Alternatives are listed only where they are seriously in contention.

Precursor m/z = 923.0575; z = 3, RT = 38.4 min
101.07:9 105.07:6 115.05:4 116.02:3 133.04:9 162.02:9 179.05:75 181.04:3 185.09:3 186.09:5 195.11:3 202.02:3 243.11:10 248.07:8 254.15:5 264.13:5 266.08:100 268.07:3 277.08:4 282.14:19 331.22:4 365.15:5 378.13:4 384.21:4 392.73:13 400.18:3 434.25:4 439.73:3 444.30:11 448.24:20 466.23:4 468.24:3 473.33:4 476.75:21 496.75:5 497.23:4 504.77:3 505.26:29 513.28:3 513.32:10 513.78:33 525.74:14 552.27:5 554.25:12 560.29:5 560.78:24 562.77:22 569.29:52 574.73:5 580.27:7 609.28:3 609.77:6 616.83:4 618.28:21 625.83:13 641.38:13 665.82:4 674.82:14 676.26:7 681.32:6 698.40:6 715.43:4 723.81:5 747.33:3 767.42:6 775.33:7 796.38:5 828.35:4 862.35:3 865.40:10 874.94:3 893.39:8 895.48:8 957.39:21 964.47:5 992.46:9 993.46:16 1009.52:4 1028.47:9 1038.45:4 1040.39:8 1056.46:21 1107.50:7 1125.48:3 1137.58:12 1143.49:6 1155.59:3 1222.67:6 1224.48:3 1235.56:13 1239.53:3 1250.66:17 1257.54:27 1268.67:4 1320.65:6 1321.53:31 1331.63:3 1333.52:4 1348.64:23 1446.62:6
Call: [TMT6plex]-TLS[Phospho]QGS[Phospho]QGGQLPPSPSNTM[Oxidation]EVSC[Carbamidomethyl]
Reliability: 99%
Formula: C103[13C]4H178N29[15N]O47P2S2
Theoretical neutral mass: 2766.1482 Da
Error: +0.9 ppm
Intensity explained: 44%
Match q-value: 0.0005
Organism: Danio rerio
Explained peaks: y1 at 179.05, y2 at 266.08, y3 at 365.15, y9 at 1040.39, y11 at 1224.48, y12 at 1321.53, b1 at 331.22, b2 at 444.30, b5 at 796.38, b10 at 1333.52, b11 at 1446.62, y2-H2O at 248.07, y12-CH4SO at 1257.54, b3-H3PO4 at 513.32, b4-H3PO4 at 641.38, b5-H3PO4 at 698.40, b6-H3PO4 at 865.40, b7-H3PO4 at 993.46, b9-H3PO4 at 1107.50, b10-H3PO4 at 1235.56, b11-H3PO4 at 1348.64, internal QGG at 243.11, internal PPS-H2O at 264.13, internal PPS at 282.14, internal TM[Oxidation]E at 378.13, internal PSNT at 400.18, internal PPSPS at 466.23, internal PPSPSN at 580.27, internal PSNTM[Oxidation]E at 676.26, Q immonium at 101.07, C(cam) immonium at 133.04

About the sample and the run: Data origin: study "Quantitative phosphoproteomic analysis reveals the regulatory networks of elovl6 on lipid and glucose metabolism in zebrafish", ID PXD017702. Organism: Danio rerio. Liver lysis in 8 M urea, trypsin digestion, TMT labelling and pooling, high-pH reverse-phase fractionation into 6 fractions, IMAC phosphopeptide enrichment; nanoLC (EASY-nLC 1000) Q Exactive Plus DDA, HCD. The sample was digested using trypsin. The instrument in this experiment was Q Exactive Plus; ions were fragmented by HCD.